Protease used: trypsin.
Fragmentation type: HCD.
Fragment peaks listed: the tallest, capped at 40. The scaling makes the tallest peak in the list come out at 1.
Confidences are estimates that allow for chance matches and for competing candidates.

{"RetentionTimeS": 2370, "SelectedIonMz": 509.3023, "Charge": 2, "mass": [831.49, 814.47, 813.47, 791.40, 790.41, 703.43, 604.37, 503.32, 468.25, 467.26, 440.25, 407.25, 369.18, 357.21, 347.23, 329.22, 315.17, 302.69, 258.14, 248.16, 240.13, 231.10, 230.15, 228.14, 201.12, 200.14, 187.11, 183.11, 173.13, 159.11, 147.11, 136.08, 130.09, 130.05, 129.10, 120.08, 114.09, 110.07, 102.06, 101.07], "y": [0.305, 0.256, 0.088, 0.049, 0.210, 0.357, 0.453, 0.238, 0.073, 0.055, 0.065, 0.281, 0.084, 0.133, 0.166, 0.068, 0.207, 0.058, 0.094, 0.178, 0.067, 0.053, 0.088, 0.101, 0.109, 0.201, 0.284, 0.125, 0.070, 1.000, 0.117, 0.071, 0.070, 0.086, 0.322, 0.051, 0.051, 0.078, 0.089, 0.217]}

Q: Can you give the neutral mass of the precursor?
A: Neutral mass: 1016.590 Da; formula: (m/z − 1.00728) × 2.

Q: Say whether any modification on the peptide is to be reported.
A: Modifications to report: none.

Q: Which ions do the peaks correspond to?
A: {"147.11": "y1 +K", "248.16": "y2 +T", "347.23": "y3 +V", "503.32": "y5 +GV", "604.37": "y6 +T", "302.69": "y6^2+", "703.43": "y7 +V", "831.49": "y8 +Q", "187.11": "b2 +SV", "315.17": "b3 +Q", "129.10": "y1-18", "130.09": "y1-17", "230.15": "y2-18", "329.22": "y3-18", "814.47": "y8-17", "407.25": "y8-18^2+", "159.11": "a2", "173.13": "int. VT-28", "183.11": "int. VT-18", "200.14": "int. VQ-28", "201.12": "int. VT", "228.14": "int. VQ", "240.13": "int. VTG-18", "258.14": "int. VTG", "357.21": "int. VTGV", "101.07": "imm. Q"}

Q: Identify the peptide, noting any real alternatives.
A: SVQVTGVVTK
How sure: 0.99

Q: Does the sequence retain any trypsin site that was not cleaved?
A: There are none.

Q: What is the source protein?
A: LPXTG cell wall anchor domain-containing protein (GXM18_00980, A0ABX6JG19), residues 27 to 36.